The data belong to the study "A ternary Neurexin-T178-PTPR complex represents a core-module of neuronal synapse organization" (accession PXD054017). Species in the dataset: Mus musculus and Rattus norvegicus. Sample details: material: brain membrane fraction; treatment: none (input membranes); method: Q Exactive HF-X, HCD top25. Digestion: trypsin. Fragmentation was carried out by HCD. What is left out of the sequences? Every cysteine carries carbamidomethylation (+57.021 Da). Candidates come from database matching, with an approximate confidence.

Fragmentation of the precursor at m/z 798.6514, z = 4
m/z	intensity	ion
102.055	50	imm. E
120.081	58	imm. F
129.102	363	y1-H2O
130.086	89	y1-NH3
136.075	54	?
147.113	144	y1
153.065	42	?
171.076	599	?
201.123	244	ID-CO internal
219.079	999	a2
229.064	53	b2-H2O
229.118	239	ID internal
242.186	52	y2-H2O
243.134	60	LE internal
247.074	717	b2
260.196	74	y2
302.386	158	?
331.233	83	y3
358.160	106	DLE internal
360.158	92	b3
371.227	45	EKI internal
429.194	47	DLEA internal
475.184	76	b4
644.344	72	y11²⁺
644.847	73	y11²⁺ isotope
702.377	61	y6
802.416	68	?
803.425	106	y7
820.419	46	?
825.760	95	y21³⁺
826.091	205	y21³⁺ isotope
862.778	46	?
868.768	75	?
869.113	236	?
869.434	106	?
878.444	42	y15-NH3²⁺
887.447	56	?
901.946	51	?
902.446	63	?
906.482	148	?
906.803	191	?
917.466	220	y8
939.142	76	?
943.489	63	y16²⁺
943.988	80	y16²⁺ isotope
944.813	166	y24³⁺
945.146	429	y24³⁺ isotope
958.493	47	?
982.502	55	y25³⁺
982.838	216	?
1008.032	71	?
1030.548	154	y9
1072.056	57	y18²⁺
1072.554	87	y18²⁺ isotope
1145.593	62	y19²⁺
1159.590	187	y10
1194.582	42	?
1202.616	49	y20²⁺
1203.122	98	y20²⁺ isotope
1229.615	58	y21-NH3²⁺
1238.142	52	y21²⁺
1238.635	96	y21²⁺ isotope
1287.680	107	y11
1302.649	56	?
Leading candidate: DMIDLEANFEKIENELKEINTNQEALK [99%]
Modified residues: none | Molecular formula: C137H223N35O50S | Mass error: +1.9 ppm | Explained intensity: 72% | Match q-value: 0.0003 | Observed mass: 3190.576 Da | Residues whose order the peaks leave open: D1-M2, L5-E6, E10-K11, I12-L16, N22-E24